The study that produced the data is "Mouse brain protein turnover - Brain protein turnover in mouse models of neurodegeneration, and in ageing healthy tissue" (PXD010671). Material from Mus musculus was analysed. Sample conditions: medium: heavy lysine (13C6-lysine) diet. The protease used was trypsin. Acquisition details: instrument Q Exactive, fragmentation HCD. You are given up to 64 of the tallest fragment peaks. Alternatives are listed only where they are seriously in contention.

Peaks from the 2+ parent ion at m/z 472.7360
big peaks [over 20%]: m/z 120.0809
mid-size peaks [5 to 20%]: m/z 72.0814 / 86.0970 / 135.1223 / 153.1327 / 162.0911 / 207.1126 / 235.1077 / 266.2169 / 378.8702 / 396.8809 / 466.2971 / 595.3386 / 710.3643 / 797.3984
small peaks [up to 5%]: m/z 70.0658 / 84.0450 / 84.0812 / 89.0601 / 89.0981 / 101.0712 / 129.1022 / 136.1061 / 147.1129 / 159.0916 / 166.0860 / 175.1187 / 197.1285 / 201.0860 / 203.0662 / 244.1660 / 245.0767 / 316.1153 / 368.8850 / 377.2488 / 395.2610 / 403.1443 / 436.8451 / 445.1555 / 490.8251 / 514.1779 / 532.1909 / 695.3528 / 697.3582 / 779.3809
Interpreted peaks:
* 84.0450 = imm. E-H2O
* 86.0970 = imm. L/I
* 120.0809 = imm. F
* 135.1223 = y1-H2O
* 136.1061 = y1-NH3
* 153.1327 = y1
* 201.0860 = internal EA
* 203.0662 = internal SD
* 207.1126 = a2
* 235.1077 = b2
* 245.0767 = internal DE
* 266.2169 = y2
* 316.1153 = internal DEA
* 377.2488 = y3-H2O
* 395.2610 = y3
* 403.1443 = internal SDEA
* 445.1555 = internal DEAE
* 466.2971 = y4
* 595.3386 = y5
* 710.3643 = y6
* 779.3809 = y7-H2O
* 797.3984 = y7
Proposed peptides:
1. FSDEAELK(+6) 0.99
Modified residues: a heavy SILAC label on K8
Molecular formula: C35[13C]6H63N9O16
Theoretical neutral mass: 943.4594 Da
Matched intensity: 76%
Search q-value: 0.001
Order taken from the database: none